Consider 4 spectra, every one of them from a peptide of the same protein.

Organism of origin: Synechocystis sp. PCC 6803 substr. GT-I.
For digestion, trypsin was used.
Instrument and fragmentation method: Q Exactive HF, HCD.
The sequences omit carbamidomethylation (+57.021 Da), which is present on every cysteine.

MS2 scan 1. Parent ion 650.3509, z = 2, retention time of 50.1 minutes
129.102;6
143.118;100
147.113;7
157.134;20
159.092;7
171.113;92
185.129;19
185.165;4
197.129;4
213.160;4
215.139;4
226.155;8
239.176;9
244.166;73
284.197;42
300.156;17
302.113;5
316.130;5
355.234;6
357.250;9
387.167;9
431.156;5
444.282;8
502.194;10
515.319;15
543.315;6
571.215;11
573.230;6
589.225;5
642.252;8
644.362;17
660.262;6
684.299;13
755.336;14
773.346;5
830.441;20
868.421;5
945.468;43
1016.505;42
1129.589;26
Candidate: AVLADWEASIPK, very high
Assignments:
129.102: y1-H2O
143.118: a2
147.113: y1
157.134: internal LA-CO
159.092: immonium W
171.113: b2
185.129: internal LA
185.165: internal VL-CO
213.160: internal VL
226.155: y2-H2O
244.166: y2
284.197: b3
300.156: internal LAD
302.113: internal DW
316.130: internal WE
355.234: b4
357.250: y3
387.167: internal WEA
431.156: internal DWE
444.282: y4
502.194: internal ADWE
515.319: y5
644.362: y6
830.441: y7
945.468: y8
1016.505: y9
1129.589: y10

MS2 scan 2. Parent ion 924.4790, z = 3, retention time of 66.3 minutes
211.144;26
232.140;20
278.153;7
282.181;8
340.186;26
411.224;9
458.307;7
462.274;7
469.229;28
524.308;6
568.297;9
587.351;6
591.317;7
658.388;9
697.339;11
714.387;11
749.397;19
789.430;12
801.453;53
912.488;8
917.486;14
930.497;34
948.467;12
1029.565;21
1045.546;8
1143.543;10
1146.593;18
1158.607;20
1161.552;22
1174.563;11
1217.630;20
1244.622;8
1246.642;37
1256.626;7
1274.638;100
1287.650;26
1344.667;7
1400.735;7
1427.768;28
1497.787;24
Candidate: GLLDFQDRESIPLEEVEPIEAIMK, very high
Assignments:
211.144: internal IP
278.153: y2
340.186: internal PLE
411.224: internal PIEA
462.274: y4
469.229: internal PLEE
524.308: internal PIEAI
568.297: internal PLEEV
591.317: y5
697.339: internal PLEEVE
749.397: y13²⁺
801.453: y7
912.488: y8-H2O
930.497: y8
1029.565: y9
1143.543: b10-H2O
1158.607: y10
1161.552: b10
1244.622: y21²⁺
1246.642: a11
1256.626: b11-H2O
1274.638: b11
1287.650: y11
1400.735: y12
1497.787: y13

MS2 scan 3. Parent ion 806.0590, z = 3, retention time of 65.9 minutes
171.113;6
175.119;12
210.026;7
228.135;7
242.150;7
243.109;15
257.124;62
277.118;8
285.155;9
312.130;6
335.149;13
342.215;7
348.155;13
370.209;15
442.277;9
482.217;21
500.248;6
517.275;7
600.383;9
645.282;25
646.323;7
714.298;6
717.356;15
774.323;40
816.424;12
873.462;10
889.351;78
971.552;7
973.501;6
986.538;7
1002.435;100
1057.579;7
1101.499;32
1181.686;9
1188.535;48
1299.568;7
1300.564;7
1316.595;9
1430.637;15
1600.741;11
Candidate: GAQIFEAVGLNQSVIDEYFCR, very high
Assignments:
171.113: internal AV
175.119: y1
228.135: internal LN
242.150: internal QI
243.109: internal NQ
257.124: b3
277.118: internal FE
285.155: internal GLN
335.149: y2
342.215: a4
348.155: internal FEA
370.209: b4
482.217: y3
500.248: b5-NH3
517.275: b5
645.282: y4
646.323: b6
717.356: b7
774.323: y5
816.424: b8
889.351: y6
986.538: b10
1002.435: y7
1101.499: y8
1188.535: y9
1299.568: y10-NH3
1300.564: y10-NH3 M+1
1316.595: y10
1430.637: y11
1600.741: y13

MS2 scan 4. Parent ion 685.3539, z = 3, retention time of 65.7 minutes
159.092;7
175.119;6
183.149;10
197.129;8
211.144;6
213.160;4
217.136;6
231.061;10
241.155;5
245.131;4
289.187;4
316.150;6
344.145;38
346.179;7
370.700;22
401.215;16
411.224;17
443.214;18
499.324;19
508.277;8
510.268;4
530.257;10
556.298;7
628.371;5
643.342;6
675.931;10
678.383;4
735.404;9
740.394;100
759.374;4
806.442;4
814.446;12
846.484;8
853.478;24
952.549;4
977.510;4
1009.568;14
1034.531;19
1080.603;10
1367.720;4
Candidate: DDLVIMASEAGVLPIEPER, very high
Assignments:
175.119: y1
183.149: internal LP-CO
211.144: internal LP
213.160: internal LV
217.136: internal IM-CO
231.061: b2
245.131: internal IM
316.150: a3
344.145: b3
370.700: y6²⁺
401.215: y3
443.214: b4
530.257: y4
556.298: b5
643.342: y5
740.394: y6
853.478: y7
952.549: y8
1009.568: y9
1080.603: y10
1367.720: y13

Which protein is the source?
Ferredoxin-dependent glutamate synthase 1 (gltB, P55037).